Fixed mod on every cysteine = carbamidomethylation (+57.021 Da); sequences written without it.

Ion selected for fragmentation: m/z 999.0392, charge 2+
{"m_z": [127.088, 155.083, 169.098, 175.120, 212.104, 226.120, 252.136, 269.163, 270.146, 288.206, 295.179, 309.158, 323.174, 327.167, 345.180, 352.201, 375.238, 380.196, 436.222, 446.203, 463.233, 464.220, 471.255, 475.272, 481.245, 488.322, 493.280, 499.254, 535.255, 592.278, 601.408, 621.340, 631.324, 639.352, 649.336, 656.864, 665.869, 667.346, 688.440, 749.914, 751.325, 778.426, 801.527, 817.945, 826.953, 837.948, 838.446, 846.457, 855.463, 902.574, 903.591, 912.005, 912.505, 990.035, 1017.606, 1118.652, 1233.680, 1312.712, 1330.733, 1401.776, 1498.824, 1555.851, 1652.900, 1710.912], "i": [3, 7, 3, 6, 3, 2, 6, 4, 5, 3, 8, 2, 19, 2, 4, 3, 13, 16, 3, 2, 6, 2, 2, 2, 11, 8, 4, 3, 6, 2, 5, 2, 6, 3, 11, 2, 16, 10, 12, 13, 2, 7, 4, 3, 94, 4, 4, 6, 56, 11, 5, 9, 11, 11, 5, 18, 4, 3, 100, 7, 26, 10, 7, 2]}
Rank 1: SSLGPGPAPDTDTLSLLSLR, very strong
Calculated mass: 1996.0477 Da
Precursor error: +8.1 ppm
Taxon: Homo sapiens
Observed mass: 1996.064 Da
Residues the ladder does not order: none
Peaks accounted for:
  175.120 y(1)+
  288.206 y(2)+
  375.238 y(3)+
  488.322 y(4)+
  601.408 y(5)+
  688.440 y(6)+
  801.527 y(7)+
  902.574 y(8)+
  1017.606 y(9)+
  1118.652 y(10)+
  1233.680 y(11)+
  1330.733 y(12)+
  665.869 y(12)++
  1401.776 y(13)+
  1498.824 y(14)+
  749.914 y(14)++
  1555.851 y(15)+
  778.426 y(15)++
  1652.900 y(16)+
  826.953 y(16)++
  855.463 y(17)++
  912.005 y(18)++
  345.180 b(4)+
  499.254 b(6)+
  667.346 b(8)+
  1312.712 y(12)-H2O+
  656.864 y(12)-H2O++
  817.945 y(16)-H2O++
  846.457 y(17)-H2O++
  270.146 b(3)-H2O+
  327.167 b(4)-H2O+
  481.245 b(6)-H2O+
  649.336 b(8)-H2O+
  639.352 a(8)+
  990.035 parent-H2O++
  127.088 internal GP-CO
  155.083 internal GP
  169.098 internal PA
  212.104 internal GPG
  226.120 internal GPA
  252.136 internal PGP
  309.158 internal GPGP
  323.174 internal PGPA
  535.255 internal PGPAPD
  912.505 y(18)++ 13C

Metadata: The specimen is from Homo sapiens. Peptides were fragmented with HCD.